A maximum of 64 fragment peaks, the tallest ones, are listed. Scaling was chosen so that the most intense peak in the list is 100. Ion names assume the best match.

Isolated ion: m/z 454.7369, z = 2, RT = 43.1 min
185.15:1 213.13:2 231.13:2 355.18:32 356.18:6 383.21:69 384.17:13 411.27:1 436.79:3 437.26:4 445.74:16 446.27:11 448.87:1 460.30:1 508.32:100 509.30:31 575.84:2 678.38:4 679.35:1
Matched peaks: 411.27 y3; 508.32 y4; 678.38 y6; 383.21 b4-H2O; 445.74 p-H2O++; 384.17 b4-H2O iso1; 509.30 y4 iso1; 679.35 y6 iso1
Suggested sequence: ETGLPTYK
Confidence: highly likely
Could also be: none
PTMs: none
Elemental formula: C41H65N9O14
Calculated mass: 907.4651 Da
Matched intensity: 79%
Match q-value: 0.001
Species: Prymnesium parvum
Precursor neutral mass: 907.459 Da
Residues the ladder does not order: E1-T2, G3-L4, T6-K8

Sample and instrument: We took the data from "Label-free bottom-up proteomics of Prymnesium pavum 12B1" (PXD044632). The sample was taken from Prymnesium parvum. The sample: strain: 12B1; material: lyophilized cell pellet; extract: tryptic peptides (urea/SDS lysate). Digest: trypsin. Data were collected with CID fragmentation on Orbitrap Fusion. Fragment tolerance: 0.5 m/z.